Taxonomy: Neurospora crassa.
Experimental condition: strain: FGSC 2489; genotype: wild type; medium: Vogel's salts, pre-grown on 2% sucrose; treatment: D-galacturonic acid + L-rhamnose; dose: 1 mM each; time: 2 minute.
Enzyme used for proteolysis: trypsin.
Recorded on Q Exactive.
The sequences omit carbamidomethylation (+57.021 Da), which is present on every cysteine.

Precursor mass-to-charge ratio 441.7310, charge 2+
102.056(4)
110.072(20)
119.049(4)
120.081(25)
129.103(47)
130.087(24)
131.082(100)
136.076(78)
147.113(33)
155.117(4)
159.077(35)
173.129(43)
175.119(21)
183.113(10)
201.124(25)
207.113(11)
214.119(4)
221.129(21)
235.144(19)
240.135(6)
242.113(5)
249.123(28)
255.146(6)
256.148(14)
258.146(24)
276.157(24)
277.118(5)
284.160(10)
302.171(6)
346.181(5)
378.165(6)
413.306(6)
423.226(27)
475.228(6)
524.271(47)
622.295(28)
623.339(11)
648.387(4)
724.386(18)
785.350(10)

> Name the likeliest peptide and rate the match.
SATVTFEK
Confidence: firm
Runners-up: n/a

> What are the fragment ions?
147.113 [y1] | 276.157 [y2] | 423.226 [y3] | 524.271 [y4] | 623.339 [y5] | 724.386 [y6] | 159.077 [b2] | 129.103 [y1-H2O] | 130.087 [y1-NH3] | 258.146 [y2-H2O] | 242.113 [b3-H2O] | 131.082 [a2] | 173.129 [internal TV-CO] | 183.113 [internal TV-H2O] | 201.124 [internal TV] | 221.129 [internal TF-CO] | 249.123 [internal TF] | 277.118 [internal FE] | 284.160 [internal TVT-H2O] | 302.171 [internal TVT] | 378.165 [internal TFE] | 102.056 [imm(E)] | 120.081 [imm(F)]

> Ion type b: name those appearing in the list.
b2.

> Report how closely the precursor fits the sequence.
Compared with the calculated m/z (441.7320), the error amounts to -2.3 ppm.

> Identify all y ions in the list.
y1, y2, y3, y4, y5 and y6.